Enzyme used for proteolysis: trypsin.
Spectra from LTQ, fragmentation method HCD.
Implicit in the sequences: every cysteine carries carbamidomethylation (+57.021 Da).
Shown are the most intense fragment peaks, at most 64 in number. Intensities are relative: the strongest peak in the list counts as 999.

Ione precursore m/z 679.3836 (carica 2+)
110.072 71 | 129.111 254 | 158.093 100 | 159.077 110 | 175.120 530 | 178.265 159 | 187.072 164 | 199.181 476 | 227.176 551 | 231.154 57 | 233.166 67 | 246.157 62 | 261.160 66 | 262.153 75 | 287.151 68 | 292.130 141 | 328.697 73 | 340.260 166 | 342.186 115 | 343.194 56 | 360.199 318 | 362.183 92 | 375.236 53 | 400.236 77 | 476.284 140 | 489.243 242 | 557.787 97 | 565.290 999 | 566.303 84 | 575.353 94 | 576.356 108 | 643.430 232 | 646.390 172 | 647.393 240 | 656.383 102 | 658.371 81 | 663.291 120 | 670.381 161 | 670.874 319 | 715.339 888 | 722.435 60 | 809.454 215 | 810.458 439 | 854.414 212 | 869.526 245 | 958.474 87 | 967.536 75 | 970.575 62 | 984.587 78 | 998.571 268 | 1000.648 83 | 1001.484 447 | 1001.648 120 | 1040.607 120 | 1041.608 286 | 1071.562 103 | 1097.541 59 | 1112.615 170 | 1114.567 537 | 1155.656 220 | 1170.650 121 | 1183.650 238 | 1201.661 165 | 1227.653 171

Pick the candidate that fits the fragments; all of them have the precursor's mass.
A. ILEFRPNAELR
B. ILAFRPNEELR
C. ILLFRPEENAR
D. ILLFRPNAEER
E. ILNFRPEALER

C, ILLFRPEENAR.

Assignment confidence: 0.99
Peak assignments: 175.120 -> y1, 246.157 -> y2, 360.199 -> y3, 489.243 -> y4, 715.339 -> y6, 566.303 -> y9²⁺, 227.176 -> b2, 340.260 -> b3, 643.430 -> b5, 869.526 -> b7, 998.571 -> b8, 1112.615 -> b9, 1183.650 -> b10, 158.093 -> y1-NH3, 854.414 -> y7-NH3, 1001.484 -> y8-NH3, 1114.567 -> y9-NH3, 557.787 -> y9-NH3²⁺, 1227.653 -> y10-NH3, 199.181 -> a2, 970.575 -> a8, 1155.656 -> a10, 670.381 -> precursor-H2O²⁺, 670.874 -> precursor-NH3²⁺, 233.166 -> internal LF-CO, 261.160 -> internal LF